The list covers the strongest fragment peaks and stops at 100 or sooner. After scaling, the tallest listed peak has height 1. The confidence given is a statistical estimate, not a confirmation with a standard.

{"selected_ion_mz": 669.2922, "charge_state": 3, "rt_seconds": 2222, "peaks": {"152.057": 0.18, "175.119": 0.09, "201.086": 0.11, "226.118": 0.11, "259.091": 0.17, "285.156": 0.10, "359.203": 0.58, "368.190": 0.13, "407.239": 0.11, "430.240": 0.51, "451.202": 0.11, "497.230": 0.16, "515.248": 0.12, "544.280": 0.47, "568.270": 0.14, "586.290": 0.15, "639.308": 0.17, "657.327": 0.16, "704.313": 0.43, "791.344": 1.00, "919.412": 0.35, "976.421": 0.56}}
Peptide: GVLHM[+15.9949]M[+15.9949]NNTGQSC[+57.0215]NAPSR
Confidence: high
PTMs: oxidation on M5, oxidation on M6 and carbamidomethylation on C13
Intensity explained: 65%
Cleavages seen: 8 of 17
From protein: Aldehyde dehydrogenase family protein (SPO3382, Q5LN30)
Species: Ruegeria pomeroyi
Measured neutral mass: 2004.855 Da
Assigned peaks:
mz,ion
175.119,y(1)
359.203,y(3)
407.239,b(4)
430.240,y(4)
451.202,y(8)-H2O²⁺
544.280,y(5)
704.313,y(6)
791.344,y(7)
976.421,y(9)

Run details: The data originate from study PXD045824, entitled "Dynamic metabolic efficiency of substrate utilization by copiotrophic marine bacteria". The study covers Alteromonas macleodii and Ruegeria pomeroyi DSS-3. The sample: strain: DSS-3; material: cells; medium: acetate. For digestion, trypsin was used. The measurements were made on Orbitrap Fusion.